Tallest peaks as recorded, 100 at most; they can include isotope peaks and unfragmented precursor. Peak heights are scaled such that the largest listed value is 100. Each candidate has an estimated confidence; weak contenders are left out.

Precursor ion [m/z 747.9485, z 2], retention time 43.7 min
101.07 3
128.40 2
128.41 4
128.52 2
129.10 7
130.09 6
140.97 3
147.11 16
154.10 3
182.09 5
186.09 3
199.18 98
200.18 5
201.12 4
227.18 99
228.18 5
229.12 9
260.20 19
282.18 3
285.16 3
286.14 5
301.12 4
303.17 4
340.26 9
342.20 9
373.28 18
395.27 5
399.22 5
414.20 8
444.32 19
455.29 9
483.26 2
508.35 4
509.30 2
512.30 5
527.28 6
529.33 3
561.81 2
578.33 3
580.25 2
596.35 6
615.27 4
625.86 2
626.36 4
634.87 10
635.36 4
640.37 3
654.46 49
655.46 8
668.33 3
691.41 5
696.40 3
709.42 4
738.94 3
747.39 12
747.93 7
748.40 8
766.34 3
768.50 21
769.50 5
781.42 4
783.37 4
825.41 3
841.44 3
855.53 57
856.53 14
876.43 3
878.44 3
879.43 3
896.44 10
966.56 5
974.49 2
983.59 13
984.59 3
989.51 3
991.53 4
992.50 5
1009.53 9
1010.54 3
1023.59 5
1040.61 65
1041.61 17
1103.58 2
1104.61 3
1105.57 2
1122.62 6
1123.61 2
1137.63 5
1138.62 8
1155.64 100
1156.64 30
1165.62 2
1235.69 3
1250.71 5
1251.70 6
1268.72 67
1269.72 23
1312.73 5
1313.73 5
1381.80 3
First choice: LLLDGQSNPLALLK
Reliability: 99%
Modified residues: none | Precursor error: +0.5 ppm | Intensity explained: 85% | Bonds covered: 12 of 13 | Source protein: TonB-dependent receptor plug (Celly_2429, F0RHI0) | Taxon: Cellulophaga lytica | Precursor neutral mass: 1493.882 Da | Order not shown by the fragments: P9-L10
Peak identities: 101.07 imm(Q); 129.10 y1-H2O; 130.09 y1-NH3; 147.11 y1; 186.09 internal-GQ; 199.18 a2; 200.18 a2 M+1; 201.12 internal-LD-CO; 227.18 b2; 228.18 b2 M+1; 229.12 internal-LD; 260.20 y2; 282.18 internal-PLA; 286.14 internal-LDG; 301.12 internal-DGQ; 340.26 b3; 342.20 internal-LLD; 373.28 y3; 395.27 internal-PLAL; 399.22 internal-LLDG; 414.20 internal-LDGQ; 444.32 y4; 455.29 b4; 508.35 internal-PLALL; 512.30 y10-NH3(2+); 578.33 y11(2+); 625.86 y12-H2O(2+); 626.36 y12-NH3(2+); 634.87 y12(2+); 635.36 y12(2+) M+1; 640.37 b6; 654.46 y6; 655.46 y6 M+1; 691.41 y13(2+); 738.94 prec-H2O(2+); 768.50 y7; 769.50 y7 M+1; 841.44 b8; 855.53 y8; 856.53 y8 M+1; 966.56 y9-NH3; 983.59 y9; 984.59 y9 M+1; 1023.59 y10-NH3; 1040.61 y10; 1041.61 y10 M+1; 1104.61 b11-H2O; 1122.62 b11; 1123.61 b11 M+1; 1137.63 y11-H2O; 1138.62 y11-NH3; 1155.64 y11; 1156.64 y11 M+1; 1235.69 b12; 1250.71 y12-H2O; 1251.70 y12-NH3; 1268.72 y12; 1269.72 y12 M+1; 1381.80 y13

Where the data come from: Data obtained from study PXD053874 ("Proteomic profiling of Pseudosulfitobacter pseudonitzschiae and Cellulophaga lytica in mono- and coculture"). Species listed for the study: Cellulophaga lytica and Pseudosulfitobacter pseudonitzschiae. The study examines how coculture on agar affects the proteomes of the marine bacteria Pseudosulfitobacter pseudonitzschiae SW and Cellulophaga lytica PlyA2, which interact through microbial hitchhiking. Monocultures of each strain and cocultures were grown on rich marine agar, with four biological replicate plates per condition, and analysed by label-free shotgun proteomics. Sample details: material: cells from agar colonies; medium: RMAR agar (1.2% agar). The protease used was trypsin. For these measurements the instrument was Orbitrap Exploris 480 and fragmentation was done by HCD.